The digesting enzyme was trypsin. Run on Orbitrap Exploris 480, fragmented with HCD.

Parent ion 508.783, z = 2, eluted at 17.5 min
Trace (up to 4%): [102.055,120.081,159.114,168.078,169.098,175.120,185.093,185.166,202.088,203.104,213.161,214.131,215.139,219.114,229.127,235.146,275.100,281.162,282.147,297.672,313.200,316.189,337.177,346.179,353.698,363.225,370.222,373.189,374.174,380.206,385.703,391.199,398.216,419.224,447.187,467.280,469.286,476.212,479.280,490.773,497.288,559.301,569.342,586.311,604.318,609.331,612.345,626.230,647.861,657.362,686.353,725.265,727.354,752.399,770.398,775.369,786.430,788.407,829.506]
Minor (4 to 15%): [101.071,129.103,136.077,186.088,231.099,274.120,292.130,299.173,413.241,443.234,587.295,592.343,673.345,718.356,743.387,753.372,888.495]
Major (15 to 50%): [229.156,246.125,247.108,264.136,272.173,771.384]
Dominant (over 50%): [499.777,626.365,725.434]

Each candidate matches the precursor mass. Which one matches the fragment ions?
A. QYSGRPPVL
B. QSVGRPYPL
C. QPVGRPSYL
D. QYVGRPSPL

Pick D, QYVGRPSPL.

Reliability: 99%
Interpreted peaks:
| m/z | ion |
|---|---|
| 229.156 | y2 +PL |
| 316.189 | y3 +S |
| 413.241 | y4 +P |
| 569.342 | y5 +R |
| 626.365 | y6 +G |
| 725.434 | y7 +V |
| 888.495 | y8 +Y |
| 292.130 | b2 +QY |
| 391.199 | b3 +V |
| 604.318 | b5 +GR |
| 788.407 | b7 +PS |
| 443.234 | b8^2 +P |
| 274.120 | b2-H2O |
| 373.189 | b3-H2O |
| 374.174 | b3-NH3 |
| 586.311 | b5-H2O |
| 587.295 | b5-NH3 |
| 770.398 | b7-H2O |
| 771.384 | b7-NH3 |
| 385.703 | b7-H2O^2 |
| 101.071 | a1 |
| 264.136 | a2 |
| 499.777 | p-H2O^2 |
| 185.093 | int PS |
| 214.131 | int GR |
| 282.147 | int PSP |
| 313.200 | int VGR |
| 398.216 | int GRPS |
| 136.077 | Y immonium |